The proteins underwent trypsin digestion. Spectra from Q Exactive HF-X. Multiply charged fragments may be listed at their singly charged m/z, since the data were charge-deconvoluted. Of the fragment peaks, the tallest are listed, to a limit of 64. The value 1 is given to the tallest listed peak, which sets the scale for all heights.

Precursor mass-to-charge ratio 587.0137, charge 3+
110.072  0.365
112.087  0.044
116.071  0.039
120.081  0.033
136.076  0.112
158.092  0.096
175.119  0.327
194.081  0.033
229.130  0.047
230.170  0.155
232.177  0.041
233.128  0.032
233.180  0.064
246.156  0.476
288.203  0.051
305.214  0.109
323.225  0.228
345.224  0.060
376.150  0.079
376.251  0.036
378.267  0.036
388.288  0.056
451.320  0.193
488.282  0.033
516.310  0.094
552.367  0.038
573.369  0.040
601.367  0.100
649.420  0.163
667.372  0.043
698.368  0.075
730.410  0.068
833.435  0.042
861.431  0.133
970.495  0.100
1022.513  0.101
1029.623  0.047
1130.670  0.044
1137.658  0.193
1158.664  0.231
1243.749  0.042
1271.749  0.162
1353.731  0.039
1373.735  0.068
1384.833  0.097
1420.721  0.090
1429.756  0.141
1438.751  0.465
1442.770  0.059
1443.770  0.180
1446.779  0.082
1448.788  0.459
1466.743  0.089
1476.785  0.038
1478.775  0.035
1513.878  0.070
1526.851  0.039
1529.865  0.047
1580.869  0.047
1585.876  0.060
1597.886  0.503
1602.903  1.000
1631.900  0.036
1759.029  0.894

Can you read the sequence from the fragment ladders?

Given a precursor m/z of 587.0137 and a charge of 3+, the neutral mass equals 1758.019 Da.

The y-ion series, read from the C-terminus, with a start of 19.018 (water plus a proton):
y1 175.119: +156.101 = R
y2 246.156: +71.037 = A
y4 488.282: +242.126 = perhaps E + L/I (order unknown)
y5 601.367: +113.085 = L/I
y6 730.410: +129.043 = E
y8 1022.513: +292.103 = perhaps E + Y (order unknown)
What remains between the final y ion and the whole peptide (MH+)? 736.51 = K(+304.21) with the terminal +304.21

b series, read from the N-terminus, beginning at a proton (1.007):
b ion 1029.623: +1028.616 = residues left unassigned
b ion 1158.664: +129.041 = E
b ion 1271.749: +113.085 = L/I
b ion 1384.833: +113.084 = L/I
b ion 1513.878: +129.045 = E
Delta mass, final b ion to full peptide (MH+ minus water): 227.14 = perhaps A + R, or L/I + N, or Q + V (order unknown)

These steps get as far as (tmtpro)-K(tmtpro){292.103}ELLEAR, leaving the gaps open. Mass does not tell L from I, so L stands for either.

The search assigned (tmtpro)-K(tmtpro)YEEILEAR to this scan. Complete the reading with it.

- YE: calculated 292.106, observed 292.103
The whole peptide comes to 1758.017 Da, against 1758.019 measured.

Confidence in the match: firm, 99%
Assigned peaks: 175.119 is y1 | 246.156 is y2 | 488.282 is y4 | 601.367 is y5 | 730.410 is y6 | 1022.513 is y8 | 1029.623 is b3 | 1158.664 is b4 | 1271.749 is b5 | 1384.833 is b6 | 1513.878 is b7 | 158.092 is y1-NH3 | 229.130 is y2-NH3 | 1130.670 is a4 | 1243.749 is a5 | 1759.029 is p | 112.087 is imm. R-NH3 | 136.076 is imm. Y | 305.214 is cleaved tag